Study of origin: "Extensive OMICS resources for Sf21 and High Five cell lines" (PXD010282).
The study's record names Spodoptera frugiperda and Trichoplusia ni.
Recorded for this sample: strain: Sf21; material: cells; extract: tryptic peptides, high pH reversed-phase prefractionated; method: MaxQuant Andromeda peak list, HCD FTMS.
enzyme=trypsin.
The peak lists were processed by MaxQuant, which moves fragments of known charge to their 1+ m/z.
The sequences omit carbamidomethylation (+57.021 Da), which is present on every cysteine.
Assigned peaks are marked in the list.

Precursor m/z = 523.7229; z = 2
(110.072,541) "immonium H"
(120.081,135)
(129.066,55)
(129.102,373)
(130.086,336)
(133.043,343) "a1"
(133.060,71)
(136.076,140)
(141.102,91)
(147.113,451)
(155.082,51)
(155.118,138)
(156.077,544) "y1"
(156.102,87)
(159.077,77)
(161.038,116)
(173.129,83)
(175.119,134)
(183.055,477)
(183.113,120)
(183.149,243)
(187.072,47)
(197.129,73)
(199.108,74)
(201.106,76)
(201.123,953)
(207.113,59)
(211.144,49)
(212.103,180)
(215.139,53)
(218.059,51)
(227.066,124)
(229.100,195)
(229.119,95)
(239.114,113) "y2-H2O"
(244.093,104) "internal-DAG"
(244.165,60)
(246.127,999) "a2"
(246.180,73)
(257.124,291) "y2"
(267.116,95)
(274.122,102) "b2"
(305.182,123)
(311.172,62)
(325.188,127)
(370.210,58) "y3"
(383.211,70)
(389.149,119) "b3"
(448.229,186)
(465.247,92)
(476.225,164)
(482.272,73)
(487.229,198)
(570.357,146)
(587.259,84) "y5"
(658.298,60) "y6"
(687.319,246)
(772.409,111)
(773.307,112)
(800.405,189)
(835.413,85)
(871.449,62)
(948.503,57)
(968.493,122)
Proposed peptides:
1) CLDAGCLTH	very strong, 99%
Mods: only the fixed ones | Theoretical neutral mass: 1045.4321 Da | Protein match: Importin subunit alpha (LOC118280503, A0A2H1VR97) | Residues: 315-323 | Species: Spodoptera frugiperda | Neutral mass: 1045.431 Da | Peptide ends: one end was not made by the enzyme | Order taken from the database: C1-L2, G5-C6